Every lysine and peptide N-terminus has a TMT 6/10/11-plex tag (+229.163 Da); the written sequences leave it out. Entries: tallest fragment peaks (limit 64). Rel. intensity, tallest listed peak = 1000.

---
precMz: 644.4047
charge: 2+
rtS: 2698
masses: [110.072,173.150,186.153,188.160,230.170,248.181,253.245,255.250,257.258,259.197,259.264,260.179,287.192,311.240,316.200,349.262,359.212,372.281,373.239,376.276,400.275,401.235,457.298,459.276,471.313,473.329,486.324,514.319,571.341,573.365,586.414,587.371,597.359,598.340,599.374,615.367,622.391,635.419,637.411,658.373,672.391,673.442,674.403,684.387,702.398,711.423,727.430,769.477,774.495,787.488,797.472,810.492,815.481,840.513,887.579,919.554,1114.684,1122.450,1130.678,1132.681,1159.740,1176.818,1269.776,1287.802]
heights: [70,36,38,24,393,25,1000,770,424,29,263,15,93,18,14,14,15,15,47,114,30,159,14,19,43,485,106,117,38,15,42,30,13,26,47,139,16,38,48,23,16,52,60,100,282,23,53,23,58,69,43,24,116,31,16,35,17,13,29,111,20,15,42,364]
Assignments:
376.276 → y1+
473.329 → y2+
586.414 → y3+
673.442 → y4+
774.495 → y5+
887.579 → y6+
287.192 → b1+
401.235 → b2+
514.319 → b3+
615.367 → b4+
702.398 → b5+
815.481 → b6+
597.359 → b4-H2O+
598.340 → b4-NH3+
684.387 → b5-H2O+
797.472 → b6-H2O+
259.197 → a1+
373.239 → a2+
486.324 → a3+
587.371 → a4+
674.403 → a5+
787.488 → a6+
1287.802 → precursor+
230.170 → intact tag
Rank 1: GNLTSLPK
Probability: 90%
Formula: C52[13C]8H104N12[15N]2O16 | Calculated monoisotopic mass: 1286.7964 Da | Explained intensity: 46%

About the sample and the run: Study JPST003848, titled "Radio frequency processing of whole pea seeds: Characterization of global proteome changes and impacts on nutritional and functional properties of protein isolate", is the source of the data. The sample comes from Lathyrus oleraceus subsp. oleraceus. Sample details: material: seed protein isolate. The peptides come from proteins digested with trypsin. The measurements were made on Q Exactive.